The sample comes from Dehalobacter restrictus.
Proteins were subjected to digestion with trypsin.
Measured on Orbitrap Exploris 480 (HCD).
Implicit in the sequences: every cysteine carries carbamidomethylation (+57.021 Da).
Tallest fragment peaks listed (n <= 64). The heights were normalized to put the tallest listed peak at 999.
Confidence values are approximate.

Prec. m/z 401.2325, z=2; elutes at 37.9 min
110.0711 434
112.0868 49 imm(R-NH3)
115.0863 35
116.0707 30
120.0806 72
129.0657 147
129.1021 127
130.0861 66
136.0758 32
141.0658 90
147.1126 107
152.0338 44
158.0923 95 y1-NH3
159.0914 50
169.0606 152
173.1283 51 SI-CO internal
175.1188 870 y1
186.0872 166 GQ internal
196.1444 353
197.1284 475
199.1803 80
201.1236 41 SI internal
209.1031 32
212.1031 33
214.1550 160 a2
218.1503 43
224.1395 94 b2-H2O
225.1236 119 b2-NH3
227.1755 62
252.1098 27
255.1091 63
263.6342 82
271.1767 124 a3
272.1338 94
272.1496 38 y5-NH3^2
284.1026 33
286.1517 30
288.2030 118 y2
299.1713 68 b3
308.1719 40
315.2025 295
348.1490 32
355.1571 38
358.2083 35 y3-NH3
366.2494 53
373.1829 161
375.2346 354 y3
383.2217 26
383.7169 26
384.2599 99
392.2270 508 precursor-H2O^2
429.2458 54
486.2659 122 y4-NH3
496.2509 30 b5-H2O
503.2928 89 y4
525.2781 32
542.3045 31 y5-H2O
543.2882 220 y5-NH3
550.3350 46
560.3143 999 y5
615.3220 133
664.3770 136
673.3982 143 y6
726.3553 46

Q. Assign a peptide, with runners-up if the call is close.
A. QLGQSIR - 99%

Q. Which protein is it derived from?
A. tRNA threonylcarbamoyladenosine biosynthesis protein TsaE (tsaE, A0A857DLI3), residues 19 to 25.

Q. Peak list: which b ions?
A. b3.

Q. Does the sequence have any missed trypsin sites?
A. Count: 0.

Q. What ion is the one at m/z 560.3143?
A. The peak at m/z 560.3143 belongs to y5, i.e. the last 5 residues (GQSIR), charge 1+.